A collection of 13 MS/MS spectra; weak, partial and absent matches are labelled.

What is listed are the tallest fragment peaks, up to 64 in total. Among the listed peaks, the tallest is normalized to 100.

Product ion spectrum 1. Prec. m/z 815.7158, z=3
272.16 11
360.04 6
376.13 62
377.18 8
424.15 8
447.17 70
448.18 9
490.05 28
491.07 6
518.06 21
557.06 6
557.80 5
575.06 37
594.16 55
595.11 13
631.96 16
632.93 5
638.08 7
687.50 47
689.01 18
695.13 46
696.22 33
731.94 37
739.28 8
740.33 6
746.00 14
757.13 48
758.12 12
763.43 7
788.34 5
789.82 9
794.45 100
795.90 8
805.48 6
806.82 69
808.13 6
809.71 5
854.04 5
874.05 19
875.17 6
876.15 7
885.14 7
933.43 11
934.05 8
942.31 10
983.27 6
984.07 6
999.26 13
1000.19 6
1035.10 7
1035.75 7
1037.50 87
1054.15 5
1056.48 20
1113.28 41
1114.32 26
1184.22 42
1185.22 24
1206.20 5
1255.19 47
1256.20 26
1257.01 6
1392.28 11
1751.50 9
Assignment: (tmt)-YNSLDGYYSVAC(cam)QPPNDPR
Assignment confidence: 0.60
Runners-up: none
Assignments: 272.16: y2, 594.16: b3, 595.11: b3 isotope, 638.08: b9-H2O²⁺, 687.50: b10-H2O²⁺, 695.13: y6, 731.94: b11²⁺, 794.45: a5, 876.15: b13²⁺, 983.27: y8

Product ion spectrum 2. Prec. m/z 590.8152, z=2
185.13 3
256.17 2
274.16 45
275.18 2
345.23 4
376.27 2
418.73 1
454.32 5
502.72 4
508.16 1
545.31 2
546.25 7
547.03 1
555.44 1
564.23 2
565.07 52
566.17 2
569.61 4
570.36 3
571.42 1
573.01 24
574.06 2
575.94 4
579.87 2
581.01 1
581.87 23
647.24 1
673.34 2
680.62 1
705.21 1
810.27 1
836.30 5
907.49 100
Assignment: (tmt)-LAMQYAPSA
Assignment confidence: 0.85
Runners-up: none
Explained intensity: 58% | Order not shown by the fragments: L1-Q4, P7-A9
Assignments: 256.17: y3-H2O, 274.16: y3, 345.23: y4, 581.87: precursor-H2O²⁺, 673.34: b4, 836.30: b5, 907.49: b6

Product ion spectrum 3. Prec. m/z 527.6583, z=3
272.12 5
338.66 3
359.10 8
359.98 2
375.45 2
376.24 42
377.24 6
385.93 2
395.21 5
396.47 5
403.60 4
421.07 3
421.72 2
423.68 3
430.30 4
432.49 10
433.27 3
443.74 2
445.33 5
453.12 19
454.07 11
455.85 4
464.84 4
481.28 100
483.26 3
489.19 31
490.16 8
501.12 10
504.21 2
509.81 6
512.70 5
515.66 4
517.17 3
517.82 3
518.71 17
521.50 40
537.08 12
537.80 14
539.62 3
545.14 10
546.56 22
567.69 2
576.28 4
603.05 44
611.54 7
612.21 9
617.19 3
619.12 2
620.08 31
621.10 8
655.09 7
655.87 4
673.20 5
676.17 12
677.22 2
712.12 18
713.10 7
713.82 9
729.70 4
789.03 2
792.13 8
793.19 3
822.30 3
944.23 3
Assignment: (tmt)-RLFLSDMIK(tmt)
Assignment confidence: 0.55
Runners-up: none
Assignments: 359.10: y1-NH3 or y4-H2O²⁺, 376.24: y1, 377.24: y1 isotope, 423.68: b5²⁺, 481.28: b6²⁺, 489.19: y2, 490.16: y2 isotope, 521.50: precursor-H2O³⁺, 537.80: b7-H2O²⁺, 546.56: b7²⁺, 603.05: b8²⁺, 620.08: y3, 621.10: y3 isotope, 822.30: y5

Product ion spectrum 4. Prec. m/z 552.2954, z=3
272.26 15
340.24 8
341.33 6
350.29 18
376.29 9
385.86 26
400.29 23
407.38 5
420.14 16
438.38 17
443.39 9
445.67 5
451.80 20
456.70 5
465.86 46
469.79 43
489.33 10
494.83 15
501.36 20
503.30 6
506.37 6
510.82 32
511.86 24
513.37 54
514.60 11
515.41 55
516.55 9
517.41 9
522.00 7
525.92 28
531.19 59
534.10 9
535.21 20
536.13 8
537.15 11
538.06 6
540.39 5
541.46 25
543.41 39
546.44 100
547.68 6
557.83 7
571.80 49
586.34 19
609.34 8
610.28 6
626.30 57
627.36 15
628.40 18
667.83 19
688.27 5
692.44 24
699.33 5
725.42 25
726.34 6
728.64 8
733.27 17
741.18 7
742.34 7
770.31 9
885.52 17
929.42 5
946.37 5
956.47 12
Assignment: no reliable match

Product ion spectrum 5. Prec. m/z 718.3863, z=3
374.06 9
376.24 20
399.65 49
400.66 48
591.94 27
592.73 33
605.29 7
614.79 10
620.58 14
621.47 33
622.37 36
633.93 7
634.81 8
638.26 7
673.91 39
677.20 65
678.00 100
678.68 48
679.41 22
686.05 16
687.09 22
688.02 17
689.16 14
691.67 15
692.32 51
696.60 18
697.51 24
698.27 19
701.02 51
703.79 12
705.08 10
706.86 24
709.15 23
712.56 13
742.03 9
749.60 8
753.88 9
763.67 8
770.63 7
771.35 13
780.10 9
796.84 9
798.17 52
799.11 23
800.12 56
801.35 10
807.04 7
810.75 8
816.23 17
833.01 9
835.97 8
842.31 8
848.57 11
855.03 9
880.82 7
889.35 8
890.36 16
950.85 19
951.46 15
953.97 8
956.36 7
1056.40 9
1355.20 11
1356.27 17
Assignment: unidentified

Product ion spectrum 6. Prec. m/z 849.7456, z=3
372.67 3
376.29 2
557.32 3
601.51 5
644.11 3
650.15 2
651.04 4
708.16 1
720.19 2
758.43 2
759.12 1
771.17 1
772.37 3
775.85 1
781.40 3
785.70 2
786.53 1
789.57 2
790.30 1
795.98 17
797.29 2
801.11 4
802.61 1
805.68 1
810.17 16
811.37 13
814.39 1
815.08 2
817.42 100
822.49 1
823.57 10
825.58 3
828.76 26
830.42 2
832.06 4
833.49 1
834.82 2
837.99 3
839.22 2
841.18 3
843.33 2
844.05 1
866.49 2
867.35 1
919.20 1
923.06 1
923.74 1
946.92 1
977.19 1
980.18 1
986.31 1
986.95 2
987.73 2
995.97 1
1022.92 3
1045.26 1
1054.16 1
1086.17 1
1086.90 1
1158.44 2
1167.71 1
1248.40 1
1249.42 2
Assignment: (tmt)-IVDEQGDM(ox)DFQIS(ph)PDRK(tmt)
Assignment confidence: 0.65
Runners-up: none
Assignments: 372.67: y4²⁺, 557.32: b3, 601.51: y8-H3PO4²⁺, 772.37: y10-H2O²⁺, 781.40: y10²⁺, 810.17: b12-H2O²⁺, 817.42: precursor-H3PO4³⁺

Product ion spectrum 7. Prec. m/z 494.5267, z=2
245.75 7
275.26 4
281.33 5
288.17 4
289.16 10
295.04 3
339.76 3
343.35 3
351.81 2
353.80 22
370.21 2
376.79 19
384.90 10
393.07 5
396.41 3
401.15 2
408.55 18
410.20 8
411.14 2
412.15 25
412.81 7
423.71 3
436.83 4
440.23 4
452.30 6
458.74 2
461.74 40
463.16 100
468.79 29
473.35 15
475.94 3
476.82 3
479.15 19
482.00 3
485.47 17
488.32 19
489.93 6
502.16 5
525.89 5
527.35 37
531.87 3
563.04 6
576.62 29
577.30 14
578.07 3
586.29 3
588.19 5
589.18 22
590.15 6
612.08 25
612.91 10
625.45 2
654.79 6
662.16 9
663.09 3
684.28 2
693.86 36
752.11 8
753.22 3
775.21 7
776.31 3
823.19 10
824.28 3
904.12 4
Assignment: unknown

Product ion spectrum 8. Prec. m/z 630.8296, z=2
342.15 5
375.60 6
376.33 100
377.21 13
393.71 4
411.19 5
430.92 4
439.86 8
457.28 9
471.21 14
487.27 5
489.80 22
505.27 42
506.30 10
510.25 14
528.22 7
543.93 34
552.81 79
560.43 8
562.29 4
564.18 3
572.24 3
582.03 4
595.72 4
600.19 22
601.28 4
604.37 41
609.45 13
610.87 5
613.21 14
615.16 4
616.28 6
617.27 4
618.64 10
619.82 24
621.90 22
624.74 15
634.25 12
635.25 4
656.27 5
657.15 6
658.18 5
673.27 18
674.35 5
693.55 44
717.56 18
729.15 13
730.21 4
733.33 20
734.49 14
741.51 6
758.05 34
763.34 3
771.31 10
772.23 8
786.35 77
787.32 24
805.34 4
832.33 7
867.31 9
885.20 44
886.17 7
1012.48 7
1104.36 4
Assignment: no reliable match

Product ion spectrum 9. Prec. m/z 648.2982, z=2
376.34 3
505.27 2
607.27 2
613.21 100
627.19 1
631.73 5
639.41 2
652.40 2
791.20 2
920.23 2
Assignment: none found

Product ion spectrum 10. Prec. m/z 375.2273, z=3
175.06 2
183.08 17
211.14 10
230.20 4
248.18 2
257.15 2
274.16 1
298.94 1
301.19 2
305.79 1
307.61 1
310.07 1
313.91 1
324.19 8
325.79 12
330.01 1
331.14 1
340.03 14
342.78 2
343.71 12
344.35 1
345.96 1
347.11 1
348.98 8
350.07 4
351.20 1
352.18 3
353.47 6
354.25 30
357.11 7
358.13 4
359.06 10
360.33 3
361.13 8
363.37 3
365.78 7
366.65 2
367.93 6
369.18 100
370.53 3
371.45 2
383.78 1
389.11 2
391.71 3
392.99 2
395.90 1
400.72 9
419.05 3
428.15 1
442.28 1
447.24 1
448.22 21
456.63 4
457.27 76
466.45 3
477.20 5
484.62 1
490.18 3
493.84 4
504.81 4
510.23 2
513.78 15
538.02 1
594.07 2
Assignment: no confident match

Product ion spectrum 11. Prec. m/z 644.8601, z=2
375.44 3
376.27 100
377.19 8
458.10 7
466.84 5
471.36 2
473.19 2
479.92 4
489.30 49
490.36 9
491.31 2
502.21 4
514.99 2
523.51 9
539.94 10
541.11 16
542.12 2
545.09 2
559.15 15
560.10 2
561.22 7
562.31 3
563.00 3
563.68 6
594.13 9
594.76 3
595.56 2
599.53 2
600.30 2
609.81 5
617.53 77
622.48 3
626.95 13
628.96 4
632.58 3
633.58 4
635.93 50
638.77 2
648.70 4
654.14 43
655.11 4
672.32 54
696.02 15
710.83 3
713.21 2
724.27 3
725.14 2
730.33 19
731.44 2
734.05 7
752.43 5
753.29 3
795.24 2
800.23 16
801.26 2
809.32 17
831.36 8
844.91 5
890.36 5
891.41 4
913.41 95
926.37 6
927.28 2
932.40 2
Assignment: no reliable match

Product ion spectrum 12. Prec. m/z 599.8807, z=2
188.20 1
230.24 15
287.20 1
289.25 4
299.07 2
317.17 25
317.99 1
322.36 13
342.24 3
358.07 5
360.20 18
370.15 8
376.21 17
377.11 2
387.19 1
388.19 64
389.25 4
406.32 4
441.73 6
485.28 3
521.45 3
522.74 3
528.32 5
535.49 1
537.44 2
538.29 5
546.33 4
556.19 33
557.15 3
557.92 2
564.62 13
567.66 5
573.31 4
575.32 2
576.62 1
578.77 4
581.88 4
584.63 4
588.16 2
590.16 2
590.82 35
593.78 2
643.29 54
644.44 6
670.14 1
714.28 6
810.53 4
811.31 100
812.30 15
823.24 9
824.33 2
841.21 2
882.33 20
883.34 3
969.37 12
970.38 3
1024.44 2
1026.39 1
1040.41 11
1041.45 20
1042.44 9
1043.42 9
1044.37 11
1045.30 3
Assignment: no reliable match

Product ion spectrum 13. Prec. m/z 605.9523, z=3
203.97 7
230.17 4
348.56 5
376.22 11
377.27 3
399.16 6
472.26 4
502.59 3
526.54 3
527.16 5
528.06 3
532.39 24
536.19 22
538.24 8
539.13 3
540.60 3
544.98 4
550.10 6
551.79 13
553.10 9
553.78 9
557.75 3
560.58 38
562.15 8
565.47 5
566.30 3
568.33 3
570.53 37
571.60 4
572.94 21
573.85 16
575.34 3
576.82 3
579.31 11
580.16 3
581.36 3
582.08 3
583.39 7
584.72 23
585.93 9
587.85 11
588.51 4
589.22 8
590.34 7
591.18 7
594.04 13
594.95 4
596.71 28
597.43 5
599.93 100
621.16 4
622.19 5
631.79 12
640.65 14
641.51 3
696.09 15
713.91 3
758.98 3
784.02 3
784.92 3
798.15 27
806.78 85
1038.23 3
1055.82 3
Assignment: not identified

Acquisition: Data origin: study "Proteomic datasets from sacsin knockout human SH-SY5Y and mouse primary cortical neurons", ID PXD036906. The sample analysed here came from Mus musculus. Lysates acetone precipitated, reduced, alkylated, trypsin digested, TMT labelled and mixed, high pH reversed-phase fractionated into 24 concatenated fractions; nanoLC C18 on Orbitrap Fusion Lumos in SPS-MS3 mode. Enzymatic digestion was performed using trypsin. The method of fragmentation was CID. Fragment m/z values are accurate only to about 0.5.